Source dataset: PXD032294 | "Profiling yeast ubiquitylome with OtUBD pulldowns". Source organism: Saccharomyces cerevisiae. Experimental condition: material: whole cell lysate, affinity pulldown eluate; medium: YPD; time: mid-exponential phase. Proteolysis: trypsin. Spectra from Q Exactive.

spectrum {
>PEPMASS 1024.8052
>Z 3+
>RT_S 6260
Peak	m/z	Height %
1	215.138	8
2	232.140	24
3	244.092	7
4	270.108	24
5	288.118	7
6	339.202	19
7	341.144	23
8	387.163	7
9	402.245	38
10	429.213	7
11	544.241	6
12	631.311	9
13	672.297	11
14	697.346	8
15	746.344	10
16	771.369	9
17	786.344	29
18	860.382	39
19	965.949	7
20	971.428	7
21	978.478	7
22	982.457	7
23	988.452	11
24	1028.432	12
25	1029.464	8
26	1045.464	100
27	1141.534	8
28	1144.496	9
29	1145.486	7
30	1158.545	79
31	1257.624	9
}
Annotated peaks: 232.14 (y2 +GR); 402.25 (y4 +GL); 631.31 (y6 +ND); 746.34 (y7 +D); 860.38 (y8 +N); 988.45 (y9 +Q); 1045.46 (y10 +G); 1158.55 (y11 +I); 1257.62 (y12 +V); 288.12 (b3 +AES); 697.35 (b7); 1029.46 (b10 +GQM[+15.9949]); 1144.50 (b11 +D); 971.43 (y9-NH3); 1028.43 (y10-NH3); 1141.53 (y11-NH3); 270.11 (b3-H2O); 341.14 (b4-H2O); 244.09 (int(DQ)); 339.20 (int(PLQ)); 429.21 (int(PPAY)); 544.24 (int(PPAYD)); 672.30 (int(PPAYDQ))
Putative IDs:
- AESAPLQGQM[+15.9949]DPPAYDQVIGQNDNDGLGR	fairly high
Molecular formula: C127H198N38O49S | Matched intensity: 86% | Bonds covered: 13 of 28 | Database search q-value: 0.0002 | Observed mass: 3071.394 Da | Stretches of unproven order: A1-S3, A4-Q7, G8-M10, P12-Q17, N24-D25, G26-L27, G28-R29